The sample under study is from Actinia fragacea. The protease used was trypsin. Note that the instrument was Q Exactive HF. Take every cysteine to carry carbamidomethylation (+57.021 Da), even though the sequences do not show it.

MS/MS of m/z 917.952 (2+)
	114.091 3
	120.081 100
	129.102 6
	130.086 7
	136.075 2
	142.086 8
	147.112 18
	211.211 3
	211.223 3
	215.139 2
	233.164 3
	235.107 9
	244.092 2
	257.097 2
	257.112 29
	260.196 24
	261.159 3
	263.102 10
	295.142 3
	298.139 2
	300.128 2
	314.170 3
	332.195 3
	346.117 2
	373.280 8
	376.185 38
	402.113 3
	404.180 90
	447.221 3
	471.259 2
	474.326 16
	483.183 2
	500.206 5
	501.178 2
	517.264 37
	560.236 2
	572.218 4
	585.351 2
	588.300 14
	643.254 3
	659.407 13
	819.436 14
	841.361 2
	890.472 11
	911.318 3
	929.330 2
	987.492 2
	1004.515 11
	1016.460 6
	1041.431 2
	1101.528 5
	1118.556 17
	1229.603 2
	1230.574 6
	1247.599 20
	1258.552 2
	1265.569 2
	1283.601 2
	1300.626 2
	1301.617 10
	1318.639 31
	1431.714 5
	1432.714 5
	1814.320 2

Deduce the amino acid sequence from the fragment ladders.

From precursor m/z 917.952 and charge 2+, the neutral mass comes to 1833.889 Da.

y ladder from the C-terminus, baseline water + proton = 19.018:
y1 147.112: +128.094 = K
y2 260.196: +113.084 = L/I
y3 373.280: +113.084 = L/I
y4 474.326: +101.046 = T
y6 659.407: +185.081 = a gap consistent with A + N, or G + Q
y7 819.436: +160.029 = C(+57.02)
y8 890.472: +71.036 = A
y9 1004.515: +114.043 = N
y10 1118.556: +114.041 = N
y11 1247.599: +129.043 = E
y12 1318.639: +71.040 = A
y13 1431.714: +113.075 = L/I
Going from the last y ion to the whole peptide (MH+): 403.18 = an unassigned stretch

We read the b series from the N-terminus, starting from a proton (1.007):
b1 142.086: +141.079 = V with the terminal +42.01
b2 257.112: +115.026 = D
b3 404.180: +147.068 = F
b4 517.264: +113.084 = L/I
b5 588.300: +71.036 = A
b? 1016.460: +428.160 = an unassigned stretch

Reading, N- to C-terminus: [+42.0106]-VDFLAENNAC<gap 185.081>TLLK (unresolved stretches are given as masses). Leu and Ile weigh the same, so both are written L.

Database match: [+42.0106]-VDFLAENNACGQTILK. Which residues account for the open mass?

185.081: GQ, 185.080 by calculation
The whole peptide comes to 1833.893 Da, against 1833.889 measured.

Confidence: 0.99
Assignments:
a1+: 114.091
imm F: 120.081
y1-H2O+: 129.102
y1-NH3+: 130.086
b1+: 142.086
y1+: 147.112
int(TI): 215.139
int(FL-CO): 233.164
int(DF-CO): 235.107
int(EN): 244.092
b2+: 257.112
y2+: 260.196
int(FL): 261.159
int(DF): 263.102
int(NNA): 300.128
int(LAE): 314.170
int(FLA): 332.195
int(NAC): 346.117
y3+: 373.280
a3+: 376.185
b3+: 404.180
int(DFLA): 447.221
y4+: 474.326
b4+: 517.264
b5+: 588.300
y6+: 659.407
y7+: 819.436
y8+: 890.472
y9-NH3+: 987.492
y9+: 1004.515
b9+: 1016.460
y10-NH3+: 1101.528
y10+: 1118.556
y11-NH3+: 1230.574
y11+: 1247.599
y12-H2O+: 1300.626
y12-NH3+: 1301.617
y12+: 1318.639
y13+: 1431.714
y13+ isotope: 1432.714